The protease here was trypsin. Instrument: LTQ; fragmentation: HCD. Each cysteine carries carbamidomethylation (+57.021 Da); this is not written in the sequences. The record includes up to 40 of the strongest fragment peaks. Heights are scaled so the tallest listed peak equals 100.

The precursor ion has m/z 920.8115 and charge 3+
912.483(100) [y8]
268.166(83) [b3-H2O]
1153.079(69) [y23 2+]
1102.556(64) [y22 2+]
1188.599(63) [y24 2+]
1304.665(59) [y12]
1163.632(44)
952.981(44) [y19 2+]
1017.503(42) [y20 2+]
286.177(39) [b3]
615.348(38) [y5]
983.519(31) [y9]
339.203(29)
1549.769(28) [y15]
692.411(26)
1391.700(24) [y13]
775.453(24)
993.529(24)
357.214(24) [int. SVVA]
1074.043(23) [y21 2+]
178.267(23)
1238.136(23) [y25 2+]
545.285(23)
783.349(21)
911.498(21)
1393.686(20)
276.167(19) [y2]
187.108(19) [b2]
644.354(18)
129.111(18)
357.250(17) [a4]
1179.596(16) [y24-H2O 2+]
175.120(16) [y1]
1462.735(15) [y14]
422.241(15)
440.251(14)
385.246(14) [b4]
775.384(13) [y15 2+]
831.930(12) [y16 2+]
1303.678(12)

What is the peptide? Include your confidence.
VSVVATGLEGNALSASPSHAPAEPIQ(+0.98)TR
Confidence: 95%

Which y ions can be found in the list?
y1, y2, y5, y8, y9, y12, y13, y14, y15, y16, y19, y20, y21, y22, y23, y24 and y25.

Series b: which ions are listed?
b2, b3 and b4.

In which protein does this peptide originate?
Cell division protein FtsZ (ftsZ-1, A0AAN1EKC9), residues 310 to 337.